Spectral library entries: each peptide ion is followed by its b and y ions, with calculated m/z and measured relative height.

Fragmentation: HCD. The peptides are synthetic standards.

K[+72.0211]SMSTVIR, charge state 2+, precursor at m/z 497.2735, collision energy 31
175.119	46	y1
288.155	33	b2
288.203	10	y2
387.271	9	y3
419.196	13	b3
488.319	24	y4
506.228	2	b4
575.351	54	y5
607.276	1	b5
706.392	95	y6
793.424	100	y7

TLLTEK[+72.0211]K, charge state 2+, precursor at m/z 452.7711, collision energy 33
147.113	19	y1
215.139	63	b2
328.223	2	b3
345.705	2	y5²⁺
347.229	74	y2
402.247	2	y6²⁺
476.271	21	y3
577.319	65	y4
690.403	100	y5
803.487	6	y6

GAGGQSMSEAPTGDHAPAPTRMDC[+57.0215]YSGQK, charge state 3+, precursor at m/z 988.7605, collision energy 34
129.066	61	b2
147.113	100	y1
186.087	27	b3
243.109	51	b4
371.167	68	b5
458.199	51	b6
582.288	56	y5
1454.596	28	b16

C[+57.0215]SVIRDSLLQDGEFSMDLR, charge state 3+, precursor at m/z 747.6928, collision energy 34
175.119	23	y1
248.070	8	b2
288.203	100	y2
347.138	9	b3
366.179	3	b6²⁺
384.689	1	y6²⁺
403.230	10	y3
409.695	15	b7²⁺
460.222	2	b4
466.237	5	b8²⁺
522.779	2	b9²⁺
534.270	13	y4
616.324	5	b5
621.302	40	y5
644.322	1	b11²⁺
731.350	6	b6
768.371	59	y6
818.383	24	b7
891.428	3	y15²⁺
897.413	13	y7
931.467	78	b8
947.970	5	y16²⁺
954.435	57	y8
997.504	5	y17²⁺
1041.020	2	y18²⁺
1044.551	55	b9
1069.462	60	y9
1172.609	10	b10
1197.521	20	y10
1287.636	5	b11
1310.604	5	y11
1344.658	3	b12
1473.700	5	b13
1510.721	1	y13

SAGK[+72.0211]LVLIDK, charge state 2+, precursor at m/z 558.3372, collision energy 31
147.113	100	y1
216.098	2	b3
262.140	21	y2
265.153	2	b5²⁺
371.229	10	b7²⁺
375.224	10	y3
450.792	2	y7²⁺
479.303	3	y8²⁺
485.284	1	b9²⁺
488.308	17	y4
529.298	18	b5
587.376	15	y5
628.366	19	b6
700.460	22	y6
741.451	9	b7
900.576	3	y7
957.598	21	y8
1028.635	1	y9

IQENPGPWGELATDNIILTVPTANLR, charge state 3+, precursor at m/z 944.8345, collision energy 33
175.119	78	y1
242.150	28	b2
288.203	100	y2
336.195	13	y6²⁺
485.235	25	b4
582.288	19	b5
671.383	74	y6
871.500	29	y8
984.584	34	y9
1097.668	17	y10

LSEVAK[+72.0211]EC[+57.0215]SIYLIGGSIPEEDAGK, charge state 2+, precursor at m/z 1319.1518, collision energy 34
147.113	4	y1
201.123	6	b2
204.134	5	y2
275.171	10	y3
330.166	11	b3
390.198	12	y4
429.234	5	b4
500.271	7	b5
519.241	12	y5
648.284	3	y6
700.388	7	b6
745.336	100	y7
829.430	3	b7
858.420	6	y8
945.452	5	y9
1002.474	7	y10
1059.495	32	y11
1172.579	12	y12
1285.663	5	y13
1448.727	6	y14